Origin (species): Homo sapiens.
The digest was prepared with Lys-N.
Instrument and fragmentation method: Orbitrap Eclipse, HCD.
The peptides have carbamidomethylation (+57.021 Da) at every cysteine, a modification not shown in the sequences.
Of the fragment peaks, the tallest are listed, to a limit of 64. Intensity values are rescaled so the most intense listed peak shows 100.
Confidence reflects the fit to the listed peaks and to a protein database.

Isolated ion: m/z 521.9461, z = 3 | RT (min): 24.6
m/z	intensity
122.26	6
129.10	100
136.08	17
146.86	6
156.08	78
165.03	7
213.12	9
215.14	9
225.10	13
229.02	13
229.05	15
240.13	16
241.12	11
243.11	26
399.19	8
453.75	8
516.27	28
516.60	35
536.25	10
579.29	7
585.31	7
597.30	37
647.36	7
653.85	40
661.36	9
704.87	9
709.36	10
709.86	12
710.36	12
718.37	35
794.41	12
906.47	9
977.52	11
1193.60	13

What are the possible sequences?
KELSEALTRHGVSH 99%

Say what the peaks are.
156.08: y_1, 215.14: int. LT, 225.10: y_2-H2O, 240.13: b_2-H2O, 241.12: b_2-NH3, 243.11: y_2, 399.19: y_4, 453.75: y_8 2+, 516.27: parent-NH3 3+, 516.60: parent-NH3 3+ isotope, 536.25: y_5, 597.30: y_11 2+, 653.85: y_12 2+, 661.36: b_12 2+, 704.87: b_13 2+, 709.36: y_13-H2O 2+, 709.86: y_13-NH3 2+, 710.36: y_13-NH3 2+ isotope, 718.37: y_13 2+, 906.47: y_8, 977.52: y_9, 1193.60: y_11

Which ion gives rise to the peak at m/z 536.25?
m/z 536.25 represents y_5, namely the last 5 residues (HGVSH), charge 1+.

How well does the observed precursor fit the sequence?
Using the theoretical m/z of 521.9461, one obtains an error of 0.0 ppm.